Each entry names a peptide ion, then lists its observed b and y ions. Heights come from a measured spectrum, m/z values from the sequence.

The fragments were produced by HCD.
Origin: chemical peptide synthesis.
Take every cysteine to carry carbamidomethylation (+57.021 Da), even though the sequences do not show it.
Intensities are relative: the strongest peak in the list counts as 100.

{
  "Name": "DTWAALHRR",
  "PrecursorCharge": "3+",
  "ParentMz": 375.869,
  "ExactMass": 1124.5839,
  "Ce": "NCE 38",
  "mz": [175.119, 217.082, 234.643, 291.185, 326.704, 362.222, 455.262, 468.279, 652.400, 723.437],
  "intensity": [100, 12, 9, 15, 28, 96, 37, 7, 8, 11],
  "annotation": ["y1", "b2", "y3(2+)", "y4(2+)", "y5(2+)", "y6(2+)", "y7(2+)", "y3", "y5", "y6"]
}

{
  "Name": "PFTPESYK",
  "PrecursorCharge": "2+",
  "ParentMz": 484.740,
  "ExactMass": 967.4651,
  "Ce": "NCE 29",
  "mz": [147.113, 245.128, 310.176, 346.176, 397.208, 443.229, 526.251, 623.304, 659.304, 724.351, 871.420],
  "intensity": [94, 69, 18, 23, 19, 10, 11, 81, 16, 100, 58],
  "annotation": ["y1", "b2", "y2", "b3", "y3", "b4", "y4", "y5", "b6", "y6", "y7"]
}

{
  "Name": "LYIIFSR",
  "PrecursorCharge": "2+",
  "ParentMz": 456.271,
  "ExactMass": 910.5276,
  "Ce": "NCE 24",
  "mz": [175.119, 261.655, 262.151, 277.155, 318.197, 390.239, 399.729, 409.219, 503.323, 522.303, 635.388, 650.391, 798.451],
  "intensity": [1, 1, 3, 45, 4, 9, 1, 23, 1, 48, 100, 1, 17],
  "annotation": ["y1", "y4(2+)", "y2", "b2", "y5(2+)", "b3", "y6(2+)", "y3", "b4", "y4", "y5", "b5", "y6"]
}

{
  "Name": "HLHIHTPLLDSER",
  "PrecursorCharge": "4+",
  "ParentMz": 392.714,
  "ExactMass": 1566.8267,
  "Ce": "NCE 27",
  "mz": [175.119, 196.100, 247.138, 251.150, 253.614, 279.489, 304.162, 310.156, 319.680, 370.204, 388.209, 391.194, 418.730, 475.272, 501.293, 506.221, 531.814, 589.327, 619.305, 638.352, 739.400],
  "intensity": [21, 1, 1, 15, 3, 1, 9, 3, 9, 41, 3, 56, 19, 74, 4, 100, 3, 1, 20, 7, 10],
  "annotation": ["y1", "y3(2+)", "b6(3+)", "b2", "y4(2+)", "b7(3+)", "y2", "y5(2+)", "b5(2+)", "b6(2+)", "b3", "y3", "b7(2+)", "b8(2+)", "b4", "y4", "b9(2+)", "b10(2+)", "y5", "b5", "b6"]
}

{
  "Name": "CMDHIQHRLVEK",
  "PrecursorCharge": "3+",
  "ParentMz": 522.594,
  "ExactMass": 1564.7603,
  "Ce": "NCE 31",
  "mz": [147.113, 276.155, 407.105, 511.809, 580.338, 637.852, 645.813, 703.372, 710.335, 909.526],
  "intensity": [100, 10, 10, 13, 44, 54, 32, 32, 39, 10],
  "annotation": ["y1", "y2", "b3", "y8(2+)", "y9(2+)", "y10(2+)", "b10(2+)", "y11(2+)", "b11(2+)", "y7"]
}

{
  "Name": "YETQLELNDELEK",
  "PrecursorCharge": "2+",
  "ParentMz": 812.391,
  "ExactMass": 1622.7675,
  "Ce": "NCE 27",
  "mz": [147.113, 276.155, 293.113, 389.239, 394.161, 430.722, 495.243, 518.282, 522.219, 551.785, 615.814, 633.309, 635.304, 666.338, 730.859, 747.352, 764.346, 860.436, 877.430, 989.479, 991.473, 1102.563, 1106.500, 1230.621, 1235.543, 1331.669, 1348.627, 1460.712, 1477.669],
  "intensity": [11, 12, 87, 12, 24, 1, 1, 12, 17, 2, 6, 13, 20, 29, 2, 44, 10, 60, 4, 100, 1, 88, 1, 20, 1, 46, 1, 3, 1],
  "annotation": ["y1", "y2", "b2", "y3", "b3", "y7(2+)", "y8(2+)", "y4", "b4", "y9(2+)", "y10(2+)", "y5", "b5", "y11(2+)", "y12(2+)", "y6", "b6", "y7", "b7", "y8", "b8", "y9", "b9", "y10", "b10", "y11", "b11", "y12", "b12"]
}

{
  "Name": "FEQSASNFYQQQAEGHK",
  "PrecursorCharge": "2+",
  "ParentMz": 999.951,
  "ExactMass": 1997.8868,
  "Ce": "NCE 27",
  "mz": [147.113, 277.118, 284.172, 341.193, 405.177, 470.236, 492.209, 541.273, 563.246, 650.278, 669.331, 675.315, 718.831, 754.350, 764.321, 797.390, 797.866, 861.895, 911.389, 925.449, 1074.453, 1088.512, 1202.511, 1235.580, 1330.570, 1349.623, 1436.655, 1507.692, 1594.724],
  "intensity": [4, 48, 11, 48, 47, 32, 24, 48, 24, 14, 37, 5, 10, 12, 14, 46, 30, 46, 23, 60, 9, 100, 6, 57, 6, 48, 98, 35, 33],
  "annotation": ["y1", "b2", "y2", "y3", "b3", "y4", "b4", "y5", "b5", "b6", "y6", "y11(2+)", "y12(2+)", "y13(2+)", "b7", "y7", "y14(2+)", "y15(2+)", "b8", "y8", "b9", "y9", "b10", "y10", "b11", "y11", "y12", "y13", "y14"]
}

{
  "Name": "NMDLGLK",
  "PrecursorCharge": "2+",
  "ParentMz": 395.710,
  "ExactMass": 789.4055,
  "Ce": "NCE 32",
  "mz": [147.113, 246.091, 260.197, 317.218, 361.118, 430.302, 545.329, 676.370],
  "intensity": [68, 7, 24, 69, 4, 100, 97, 26],
  "annotation": ["y1", "b2", "y2", "y3", "b3", "y4", "y5", "y6"]
}

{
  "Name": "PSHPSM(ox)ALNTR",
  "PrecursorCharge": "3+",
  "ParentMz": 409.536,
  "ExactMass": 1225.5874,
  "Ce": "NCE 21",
  "mz": [175.119, 185.092, 252.150, 253.622, 276.167, 322.151, 327.139, 361.187, 362.658, 390.210, 404.703, 419.200, 419.204, 453.229, 503.294, 506.236, 521.759, 565.275, 574.331, 653.271, 721.366, 724.308, 808.398, 905.451],
  "intensity": [5, 4, 5, 27, 7, 28, 38, 11, 50, 79, 5, 11, 11, 100, 43, 9, 5, 32, 49, 9, 21, 30, 7, 8],
  "annotation": ["y1", "b2", "y4(2+)", "b5(2+)", "y2", "b3", "b6(2+)", "y6(2+)", "b7(2+)", "y3", "y7(2+)", "b8(2+)", "b4", "y8(2+)", "y4", "b5", "y9(2+)", "y10(2+)", "y5", "b6", "y6", "b7", "y7", "y8"]
}